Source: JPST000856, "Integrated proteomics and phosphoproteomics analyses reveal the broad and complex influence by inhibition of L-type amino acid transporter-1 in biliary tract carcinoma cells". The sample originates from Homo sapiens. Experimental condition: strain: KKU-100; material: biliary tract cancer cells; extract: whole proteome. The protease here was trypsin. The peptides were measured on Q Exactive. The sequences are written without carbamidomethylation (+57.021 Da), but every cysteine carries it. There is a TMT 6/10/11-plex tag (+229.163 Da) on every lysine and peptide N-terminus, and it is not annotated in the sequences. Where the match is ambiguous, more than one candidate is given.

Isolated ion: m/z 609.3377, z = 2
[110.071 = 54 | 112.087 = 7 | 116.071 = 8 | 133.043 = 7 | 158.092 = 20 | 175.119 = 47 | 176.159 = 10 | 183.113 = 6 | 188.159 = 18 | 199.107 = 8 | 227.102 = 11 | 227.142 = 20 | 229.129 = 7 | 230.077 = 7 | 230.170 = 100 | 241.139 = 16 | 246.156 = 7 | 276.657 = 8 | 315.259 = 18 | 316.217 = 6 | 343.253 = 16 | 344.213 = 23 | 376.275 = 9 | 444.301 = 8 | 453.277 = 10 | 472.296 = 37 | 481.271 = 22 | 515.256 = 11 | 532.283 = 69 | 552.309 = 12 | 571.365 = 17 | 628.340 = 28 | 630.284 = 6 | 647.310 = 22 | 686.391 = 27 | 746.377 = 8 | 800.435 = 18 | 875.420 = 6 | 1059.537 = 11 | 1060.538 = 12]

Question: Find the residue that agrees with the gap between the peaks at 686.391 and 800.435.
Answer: The gap comes to 114.044. The residue that fits is asparagine (N), residue mass 114.043.

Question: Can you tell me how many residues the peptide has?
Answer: Residue count: 9.

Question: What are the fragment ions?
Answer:
* 175.119 = y1
* 246.156 = y2
* 532.283 = y5
* 647.310 = y6
* 746.377 = y7
* 875.420 = y8
* 343.253 = b1
* 472.296 = b2
* 571.365 = b3
* 686.391 = b4
* 800.435 = b5
* 158.092 = y1-17
* 229.129 = y2-17
* 515.256 = y5-17
* 630.284 = y6-17
* 315.259 = a1
* 444.301 = a2
* 230.077 = internal N(deam)N
* 112.087 = imm(R-17)
* 230.170 = cleaved tag

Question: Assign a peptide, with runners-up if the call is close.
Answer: IEVN(deam)NATAR (0.99)

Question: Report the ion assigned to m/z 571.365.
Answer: It is b3 at m/z 571.365: the first 3 residues (IEV), charge 1+.

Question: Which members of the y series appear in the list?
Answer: y1, y2, y5, y6, y7 and y8.

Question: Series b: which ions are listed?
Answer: b1, b2, b3, b4 and b5.